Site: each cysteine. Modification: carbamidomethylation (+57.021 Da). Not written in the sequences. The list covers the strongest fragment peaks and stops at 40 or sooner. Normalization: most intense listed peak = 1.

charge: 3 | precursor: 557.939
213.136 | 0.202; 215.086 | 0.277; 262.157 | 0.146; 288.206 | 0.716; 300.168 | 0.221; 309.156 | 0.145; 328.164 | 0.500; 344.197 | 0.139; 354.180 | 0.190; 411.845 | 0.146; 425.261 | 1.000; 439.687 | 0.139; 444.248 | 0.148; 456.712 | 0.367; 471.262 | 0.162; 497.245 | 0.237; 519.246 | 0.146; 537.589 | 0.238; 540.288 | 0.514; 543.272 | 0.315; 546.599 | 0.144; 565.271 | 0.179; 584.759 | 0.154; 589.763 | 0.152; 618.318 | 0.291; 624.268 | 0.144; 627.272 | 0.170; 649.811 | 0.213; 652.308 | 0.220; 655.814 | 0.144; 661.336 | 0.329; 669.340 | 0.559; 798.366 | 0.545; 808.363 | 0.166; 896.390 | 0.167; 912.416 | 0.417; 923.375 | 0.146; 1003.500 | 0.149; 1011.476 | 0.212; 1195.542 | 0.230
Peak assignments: 288.206 y2, 425.261 y3, 213.136 y3++, 540.288 y4, 669.340 y5, 798.366 y6, 912.416 y7, 456.712 y7++, 1011.476 y8, 661.336 b5, 1003.500 b8, 652.308 y5-NH3, 497.245 y8-H2O++
Call: [+27.9949]-SFLVWVNEEDHLR, 0.80

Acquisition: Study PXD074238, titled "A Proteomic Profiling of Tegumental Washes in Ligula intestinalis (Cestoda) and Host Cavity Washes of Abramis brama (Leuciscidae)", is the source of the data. Sample details: extract: PBS wash with protease inhibitors. Peptides were produced with trypsin as the protease. The instrument in this experiment was timsTOF Pro.